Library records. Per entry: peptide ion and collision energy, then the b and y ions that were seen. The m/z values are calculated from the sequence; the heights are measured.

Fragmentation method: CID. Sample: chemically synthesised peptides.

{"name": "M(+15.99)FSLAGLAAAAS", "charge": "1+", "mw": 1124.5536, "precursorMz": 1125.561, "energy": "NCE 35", "ms2": {"495.227": [400, "b4"], "560.304": [200, "y7"], "566.264": [600, "b5"], "631.341": [200, "y8"], "736.370": [600, "b7"], "744.425": [200, "y9"], "807.407": [1300, "b8"], "878.444": [2900, "b9"], "949.481": [6201, "b10"], "1020.518": [10000, "b11"]}}

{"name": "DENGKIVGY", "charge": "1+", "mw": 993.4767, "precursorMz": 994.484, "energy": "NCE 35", "ms2": {"359.120": [300, "b3"], "416.141": [1200, "b4"], "544.236": [2100, "b5"], "579.350": [200, "y5"], "636.372": [500, "y6"], "657.320": [7402, "b6"], "750.414": [1000, "y7"], "756.389": [10000, "b7"], "813.410": [2400, "b8"], "879.457": [1500, "y8"]}}

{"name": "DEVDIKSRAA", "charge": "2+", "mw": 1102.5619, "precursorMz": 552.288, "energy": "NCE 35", "ms2": {"245.077": [5000, "b2"], "317.193": [714, "y3"], "323.206": [2856, "y6²⁺"], "344.145": [1786, "b3"], "380.719": [1786, "y7²⁺"], "404.225": [5000, "y4"], "430.253": [10000, "y8²⁺"], "459.172": [3572, "b4"], "472.246": [2142, "b8²⁺"], "494.775": [6069, "y9²⁺"], "507.764": [2500, "b9²⁺"], "532.320": [7144, "y5"], "572.256": [1071, "b5"], "645.404": [5356, "y6"], "700.351": [357, "b6"], "760.431": [5356, "y7"], "859.500": [1071, "y8"]}}

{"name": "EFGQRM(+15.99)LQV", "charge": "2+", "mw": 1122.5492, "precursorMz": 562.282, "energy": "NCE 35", "ms2": {"246.145": [1300, "y2"], "277.118": [300, "b2"], "334.140": [100, "b3"], "359.229": [300, "y3"], "424.226": [1100, "y7²⁺"], "439.713": [2500, "b7²⁺"], "497.761": [400, "y8²⁺"], "503.742": [10000, "b8²⁺"], "506.264": [400, "y4"], "618.299": [200, "b5"], "662.365": [1100, "y5"], "765.335": [300, "b6"], "790.424": [200, "y6"], "847.445": [1400, "y7"], "878.419": [1801, "b7"]}}

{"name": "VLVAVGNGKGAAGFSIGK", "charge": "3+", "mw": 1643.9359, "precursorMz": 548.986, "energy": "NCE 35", "ms2": {"213.160": [1100, "b2"], "312.228": [400, "b3"], "340.192": [100, "y7²⁺"], "383.265": [400, "b4"], "404.250": [100, "y4"], "482.334": [600, "b5"], "483.790": [300, "b11²⁺"], "496.780": [100, "y11²⁺"], "519.309": [300, "b12²⁺"], "539.355": [300, "b6"], "582.312": [2100, "y13²⁺"], "608.340": [400, "y6"], "631.846": [700, "y14²⁺"], "664.870": [100, "b15²⁺"], "667.365": [3301, "y15²⁺"], "679.377": [400, "y7"], "716.899": [10000, "y16²⁺"], "773.441": [300, "y17²⁺"]}}

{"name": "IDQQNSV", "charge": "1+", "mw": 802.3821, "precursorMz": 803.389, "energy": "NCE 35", "ms2": {"229.118": [100, "b2"], "319.161": [100, "y3"], "357.177": [1200, "b3"], "447.220": [1700, "y4"], "485.235": [5098, "b4"], "575.278": [3301, "y5"], "599.278": [8398, "b5"], "686.310": [10000, "b6"], "690.305": [600, "y6"]}}

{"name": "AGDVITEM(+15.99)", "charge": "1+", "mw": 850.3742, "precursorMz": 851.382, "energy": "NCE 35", "ms2": {"244.093": [200, "b3"], "295.096": [500, "y2"], "343.161": [900, "b4"], "396.144": [6699, "y3"], "456.245": [3501, "b5"], "509.228": [4099, "y4"], "557.293": [3000, "b6"], "608.296": [600, "y5"], "686.336": [10000, "b7"], "723.323": [400, "y6"]}}